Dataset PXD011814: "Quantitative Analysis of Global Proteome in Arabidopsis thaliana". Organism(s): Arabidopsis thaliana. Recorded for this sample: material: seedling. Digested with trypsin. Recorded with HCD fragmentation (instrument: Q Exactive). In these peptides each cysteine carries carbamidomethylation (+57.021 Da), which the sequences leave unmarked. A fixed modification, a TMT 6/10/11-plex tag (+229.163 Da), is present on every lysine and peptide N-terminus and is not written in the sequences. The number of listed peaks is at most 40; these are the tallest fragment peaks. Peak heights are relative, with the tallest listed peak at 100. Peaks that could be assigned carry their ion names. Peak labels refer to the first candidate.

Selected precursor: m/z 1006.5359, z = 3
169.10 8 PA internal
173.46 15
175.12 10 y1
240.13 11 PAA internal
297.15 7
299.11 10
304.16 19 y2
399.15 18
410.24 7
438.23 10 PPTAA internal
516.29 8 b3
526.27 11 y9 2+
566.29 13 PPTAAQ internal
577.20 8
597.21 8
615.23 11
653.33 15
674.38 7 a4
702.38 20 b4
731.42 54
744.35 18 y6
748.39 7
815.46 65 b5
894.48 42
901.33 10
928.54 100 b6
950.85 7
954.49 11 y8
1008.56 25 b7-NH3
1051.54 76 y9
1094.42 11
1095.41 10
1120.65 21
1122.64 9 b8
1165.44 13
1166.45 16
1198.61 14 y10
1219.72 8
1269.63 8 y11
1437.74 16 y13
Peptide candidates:
- ANTWLIPPTAAQSPAAFPPLPVEDER - 0.99
Modifications: only the fixed ones | Chemical formula: C136[13C]4H214N33[15N]O40 | Calculated mass: 3016.5861 Da | Mass error: -0.1 ppm | Cleavages seen: 13 of 25 | Observed mass: 3016.586 Da | Order not fixed by the main ion series: A1-T3, T9-S13, P14-A15, P19-L20, P21-D24